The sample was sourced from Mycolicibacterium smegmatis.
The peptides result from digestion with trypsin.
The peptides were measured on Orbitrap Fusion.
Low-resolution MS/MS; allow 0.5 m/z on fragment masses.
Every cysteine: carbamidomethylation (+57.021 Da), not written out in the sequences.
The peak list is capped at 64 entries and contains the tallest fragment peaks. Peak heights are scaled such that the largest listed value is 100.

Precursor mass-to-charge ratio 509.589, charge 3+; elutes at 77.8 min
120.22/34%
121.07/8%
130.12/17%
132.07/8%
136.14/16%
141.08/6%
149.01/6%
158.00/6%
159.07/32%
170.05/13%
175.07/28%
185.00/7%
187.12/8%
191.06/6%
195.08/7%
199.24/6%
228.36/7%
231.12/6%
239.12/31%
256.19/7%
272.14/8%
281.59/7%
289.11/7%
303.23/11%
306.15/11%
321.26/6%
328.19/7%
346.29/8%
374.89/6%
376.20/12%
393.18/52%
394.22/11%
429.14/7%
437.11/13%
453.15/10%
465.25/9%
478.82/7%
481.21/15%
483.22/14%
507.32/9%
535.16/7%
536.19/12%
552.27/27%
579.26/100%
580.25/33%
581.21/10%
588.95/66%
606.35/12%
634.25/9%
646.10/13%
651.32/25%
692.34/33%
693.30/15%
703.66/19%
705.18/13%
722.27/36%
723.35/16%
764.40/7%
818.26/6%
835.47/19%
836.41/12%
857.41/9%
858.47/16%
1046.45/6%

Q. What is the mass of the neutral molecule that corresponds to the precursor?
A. 1525.745 Da, obtained as 3 × (m/z − 1.00728).

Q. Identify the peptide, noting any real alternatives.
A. DNGGHAVALLWSMR (secure)

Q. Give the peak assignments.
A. y1 175.07 | y2 306.15 | y3 393.18 | y4 579.26 | y5 692.34 | y9 1046.45 | b5 481.21 | b6 552.27 | b7 651.32 | b8 722.27 | b9 835.47 | y1-NH3 158.00 | y2-NH3 289.11 | y3-NH3 376.20 | y7-H2O 858.47 | b6-NH3 535.16 | b7-NH3 634.25 | a5 453.15 | imm(W) 159.07 | y3 M+1 394.22 | y4 M+1 580.25 | y5 M+1 693.30 | b8 M+1 723.35 | b9 M+1 836.41

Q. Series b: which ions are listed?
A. b5, b6, b7, b8 and b9.

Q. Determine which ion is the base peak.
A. m/z 579.26 is labelled y4, which refers to the last 4 residues (WSMR), charge 1+.